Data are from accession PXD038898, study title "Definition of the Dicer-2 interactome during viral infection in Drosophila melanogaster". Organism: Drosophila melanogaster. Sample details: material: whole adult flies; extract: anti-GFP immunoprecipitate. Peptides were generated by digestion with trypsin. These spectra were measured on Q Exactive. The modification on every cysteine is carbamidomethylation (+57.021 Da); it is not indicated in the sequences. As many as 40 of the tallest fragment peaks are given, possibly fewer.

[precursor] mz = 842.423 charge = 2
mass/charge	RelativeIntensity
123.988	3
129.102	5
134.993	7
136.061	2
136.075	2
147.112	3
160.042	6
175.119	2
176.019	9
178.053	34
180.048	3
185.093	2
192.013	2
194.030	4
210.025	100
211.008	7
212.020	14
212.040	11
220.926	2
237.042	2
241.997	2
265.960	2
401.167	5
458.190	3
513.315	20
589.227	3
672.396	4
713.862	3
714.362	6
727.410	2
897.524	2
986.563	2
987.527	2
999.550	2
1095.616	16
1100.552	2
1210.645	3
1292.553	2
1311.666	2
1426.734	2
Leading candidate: MGPSTDPTAVVDPQLR (confidence 90%)
Formula: C71H118N20O25S
Calculated mass: 1682.8298 Da
Bond coverage: 6 of 15
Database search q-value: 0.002
Organism: Drosophila melanogaster
Precursor neutral mass: 1682.831 Da
Fragment ions: y1 = 175.119; y4 = 513.315; b6 = 589.227; y6 = 727.410; y8 = 897.524; y10 = 1095.616; y11 = 1210.645